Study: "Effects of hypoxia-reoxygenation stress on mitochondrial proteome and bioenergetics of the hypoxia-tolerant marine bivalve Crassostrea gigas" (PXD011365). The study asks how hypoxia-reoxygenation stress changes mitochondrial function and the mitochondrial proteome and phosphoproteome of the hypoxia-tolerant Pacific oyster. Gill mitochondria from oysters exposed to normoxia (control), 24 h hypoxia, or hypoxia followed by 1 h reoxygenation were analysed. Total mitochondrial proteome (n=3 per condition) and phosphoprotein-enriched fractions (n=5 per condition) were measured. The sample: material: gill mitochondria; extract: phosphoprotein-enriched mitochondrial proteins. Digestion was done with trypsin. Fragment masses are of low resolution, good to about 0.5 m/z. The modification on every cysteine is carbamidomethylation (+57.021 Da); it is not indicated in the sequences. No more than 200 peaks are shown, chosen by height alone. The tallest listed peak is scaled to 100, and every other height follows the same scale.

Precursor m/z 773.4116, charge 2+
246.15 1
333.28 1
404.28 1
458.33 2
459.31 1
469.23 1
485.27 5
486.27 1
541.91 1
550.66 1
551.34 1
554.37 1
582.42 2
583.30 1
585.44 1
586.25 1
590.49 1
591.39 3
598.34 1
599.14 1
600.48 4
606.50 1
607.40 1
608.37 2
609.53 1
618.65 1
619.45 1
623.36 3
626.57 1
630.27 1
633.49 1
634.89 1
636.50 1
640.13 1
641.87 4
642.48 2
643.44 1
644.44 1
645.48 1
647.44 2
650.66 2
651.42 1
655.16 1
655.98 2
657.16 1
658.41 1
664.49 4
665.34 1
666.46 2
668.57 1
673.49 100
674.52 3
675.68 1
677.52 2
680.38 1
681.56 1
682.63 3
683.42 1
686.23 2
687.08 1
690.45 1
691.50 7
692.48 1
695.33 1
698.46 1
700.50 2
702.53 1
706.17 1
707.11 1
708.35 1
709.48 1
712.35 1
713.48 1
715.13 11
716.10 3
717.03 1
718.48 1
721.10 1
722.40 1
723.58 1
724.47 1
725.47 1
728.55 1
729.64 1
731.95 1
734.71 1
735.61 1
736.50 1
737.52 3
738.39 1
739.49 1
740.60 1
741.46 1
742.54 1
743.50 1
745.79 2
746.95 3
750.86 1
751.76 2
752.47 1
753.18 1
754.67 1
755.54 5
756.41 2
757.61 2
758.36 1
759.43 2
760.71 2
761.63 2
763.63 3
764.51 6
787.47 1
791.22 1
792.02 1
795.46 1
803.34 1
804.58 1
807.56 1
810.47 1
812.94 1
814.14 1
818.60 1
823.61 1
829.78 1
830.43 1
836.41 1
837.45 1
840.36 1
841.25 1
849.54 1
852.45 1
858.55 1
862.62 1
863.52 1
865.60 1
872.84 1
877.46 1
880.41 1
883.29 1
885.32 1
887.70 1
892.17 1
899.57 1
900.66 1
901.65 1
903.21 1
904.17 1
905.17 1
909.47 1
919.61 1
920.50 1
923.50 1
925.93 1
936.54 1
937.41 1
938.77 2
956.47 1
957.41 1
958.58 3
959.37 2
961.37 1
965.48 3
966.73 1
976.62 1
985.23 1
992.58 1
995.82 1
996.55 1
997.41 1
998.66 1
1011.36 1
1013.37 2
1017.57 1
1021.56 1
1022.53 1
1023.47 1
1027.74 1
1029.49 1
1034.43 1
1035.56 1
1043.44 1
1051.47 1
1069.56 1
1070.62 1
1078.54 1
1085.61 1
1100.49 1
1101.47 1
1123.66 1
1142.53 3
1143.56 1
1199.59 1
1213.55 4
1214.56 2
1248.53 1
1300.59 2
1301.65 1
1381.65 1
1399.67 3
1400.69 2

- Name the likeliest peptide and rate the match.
  LSPPEVKDYLASVQ [very high]

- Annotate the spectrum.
  y12^2+ at 673.49, b6 at 623.36, b10 at 1142.53, b11 +A at 1213.55, b12 +S at 1300.59, b13 +V at 1399.67, p-H2O^2+ at 764.51, b10 M+1 at 1143.56, b11 M+1 at 1214.56, b12 M+1 at 1301.65, b13 M+1 at 1400.69

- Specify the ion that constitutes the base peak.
  m/z 673.49 is y12^2+: the last 12 residues (PPEVKDYLASVQ), charge 2+.